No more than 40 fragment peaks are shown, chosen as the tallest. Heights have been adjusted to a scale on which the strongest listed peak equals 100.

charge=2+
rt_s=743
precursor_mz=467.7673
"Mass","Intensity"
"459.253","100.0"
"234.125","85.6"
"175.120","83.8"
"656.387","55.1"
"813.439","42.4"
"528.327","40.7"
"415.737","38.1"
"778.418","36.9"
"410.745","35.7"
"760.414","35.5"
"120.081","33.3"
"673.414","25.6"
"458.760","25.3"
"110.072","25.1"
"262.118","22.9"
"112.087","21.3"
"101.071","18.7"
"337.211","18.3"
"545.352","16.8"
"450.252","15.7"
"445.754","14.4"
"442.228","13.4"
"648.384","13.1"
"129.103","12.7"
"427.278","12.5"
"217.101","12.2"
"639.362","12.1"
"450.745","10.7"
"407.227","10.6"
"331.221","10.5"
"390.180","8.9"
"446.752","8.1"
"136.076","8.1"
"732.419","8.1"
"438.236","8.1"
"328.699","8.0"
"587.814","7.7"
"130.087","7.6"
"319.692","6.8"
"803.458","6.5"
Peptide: NFQTIRR
Certainty: 98%
Close rivals: none in contention
Modifications: none
Chemical formula: C40H67N15O11
Monoisotopic mass: 933.5144 Da
Precursor error: +6.0 ppm
Share of listed intensity explained: 69%
Bond coverage: 5 of 6
Termini: one end was not made by the enzyme
Order not fixed by the main ion series: T4-I5
Peak annotations: 101.071 (immonium Q); 112.087 (immonium R-NH3); 120.081 (immonium F); 175.120 (y1); 234.125 (a2); 262.118 (b2); 328.699 (y5-NH3²⁺); 331.221 (y2); 337.211 (y5²⁺); 390.180 (b3); 410.745 (y6²⁺); 427.278 (y3-NH3); 458.760 (parent-H2O²⁺); 459.253 (parent-NH3²⁺); 528.327 (y4-NH3); 545.352 (y4); 656.387 (y5-NH3); 673.414 (y5); 732.419 (a6); 760.414 (b6); 803.458 (y6-NH3)

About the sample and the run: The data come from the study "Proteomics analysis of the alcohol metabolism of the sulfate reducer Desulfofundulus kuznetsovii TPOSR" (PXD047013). The specimen is from Desulfofundulus sp. TPOSR. The peptides result from digestion with trypsin. The fragmentation method was HCD, and the measurements were made on Orbitrap Exploris 480.